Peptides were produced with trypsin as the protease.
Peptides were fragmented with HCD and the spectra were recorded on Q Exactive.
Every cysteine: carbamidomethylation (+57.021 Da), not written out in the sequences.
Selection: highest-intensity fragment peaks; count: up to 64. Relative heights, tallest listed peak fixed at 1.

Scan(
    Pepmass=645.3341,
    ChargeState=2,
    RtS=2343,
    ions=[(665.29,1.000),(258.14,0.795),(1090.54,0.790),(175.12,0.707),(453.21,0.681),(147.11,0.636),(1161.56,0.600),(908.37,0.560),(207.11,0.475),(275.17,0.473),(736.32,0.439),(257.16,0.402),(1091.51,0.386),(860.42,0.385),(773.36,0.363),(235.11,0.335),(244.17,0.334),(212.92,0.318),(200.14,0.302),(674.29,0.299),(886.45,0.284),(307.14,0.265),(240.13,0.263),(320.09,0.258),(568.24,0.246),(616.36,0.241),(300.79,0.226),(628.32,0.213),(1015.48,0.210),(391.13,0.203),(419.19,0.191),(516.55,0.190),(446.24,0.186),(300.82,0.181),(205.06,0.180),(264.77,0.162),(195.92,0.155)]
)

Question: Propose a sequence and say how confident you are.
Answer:
1. KATEEDVLEQK: 99%

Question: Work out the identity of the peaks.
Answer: {"y2-NH3": 258.14, "y9": 1090.54, "y1": 147.11, "y10": 1161.56, "y2": 275.17, "y2-H2O": 257.16, "y7": 860.42, "b7": 773.36, "b2": 200.14, "b6": 674.29, "b8": 886.45, "y5": 616.36, "b9": 1015.48}

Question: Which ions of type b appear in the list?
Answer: b2, b6, b7, b8 and b9.

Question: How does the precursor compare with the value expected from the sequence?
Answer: Taking 645.3328 as the calculated m/z, the error equals +2.0 ppm.